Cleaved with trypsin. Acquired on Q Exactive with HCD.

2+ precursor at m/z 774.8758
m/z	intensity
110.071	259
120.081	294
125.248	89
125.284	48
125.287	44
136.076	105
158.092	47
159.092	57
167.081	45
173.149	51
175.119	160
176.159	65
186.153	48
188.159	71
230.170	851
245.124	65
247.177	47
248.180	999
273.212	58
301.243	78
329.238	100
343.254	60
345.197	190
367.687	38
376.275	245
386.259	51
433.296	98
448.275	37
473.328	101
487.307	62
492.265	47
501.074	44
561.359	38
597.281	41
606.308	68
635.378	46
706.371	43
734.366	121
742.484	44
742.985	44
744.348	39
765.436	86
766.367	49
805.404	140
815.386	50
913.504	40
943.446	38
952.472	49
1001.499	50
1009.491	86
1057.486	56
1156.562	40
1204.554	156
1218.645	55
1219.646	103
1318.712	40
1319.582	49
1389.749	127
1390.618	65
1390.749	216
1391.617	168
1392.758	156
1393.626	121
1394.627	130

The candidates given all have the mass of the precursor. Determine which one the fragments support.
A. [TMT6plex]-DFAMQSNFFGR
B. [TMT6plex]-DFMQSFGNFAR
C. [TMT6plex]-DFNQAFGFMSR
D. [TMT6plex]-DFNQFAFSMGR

C
Ion matches (b and y): 5 for A, 5 for B, 15 for C and 11 for D.

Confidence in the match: 99%
Annotated peaks:
  120.081 immonium F
  158.092 y1-NH3
  175.119 y1
  230.170 whole tag
  245.124 y2-NH3
  345.197 b1
  492.265 b2
  597.281 y5
  606.308 b3
  706.371 a4
  734.366 b4
  744.348 y6
  766.367 precursor-NH3²⁺
  805.404 b5
  815.386 y7
  943.446 y8
  952.472 b6
  1009.491 b7
  1057.486 y9
  1156.562 b8
  1204.554 y10